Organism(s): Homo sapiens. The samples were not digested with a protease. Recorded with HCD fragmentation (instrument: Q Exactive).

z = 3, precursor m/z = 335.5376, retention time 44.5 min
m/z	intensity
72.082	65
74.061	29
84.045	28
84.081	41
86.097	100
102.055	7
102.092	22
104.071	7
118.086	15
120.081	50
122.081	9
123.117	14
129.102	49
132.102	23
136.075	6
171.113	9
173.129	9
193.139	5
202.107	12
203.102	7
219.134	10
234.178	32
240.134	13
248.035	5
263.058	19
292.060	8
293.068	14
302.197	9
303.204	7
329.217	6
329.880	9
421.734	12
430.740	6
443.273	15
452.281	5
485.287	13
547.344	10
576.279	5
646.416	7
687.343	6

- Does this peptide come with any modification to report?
  None to report.

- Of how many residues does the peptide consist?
  Length: 9 residues.

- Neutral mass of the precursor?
  It comes to 1003.591 Da, via (m/z − 1.00728) × 3.

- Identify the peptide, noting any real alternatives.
  TEKVSKISL
Est. probability: 99%

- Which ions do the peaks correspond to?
  86.097 is imm. L/I; 72.082 is imm. V; 84.081 is imm. K-NH3; 74.061 is a1; 84.045 is imm. E-H2O; 132.102 is y1; 443.273 is y8-H2O++; 547.344 is y5; 219.134 is y2; 102.055 is imm. E; 203.102 is a2; 646.416 is y6; 329.217 is int(SKI); 452.281 is y8++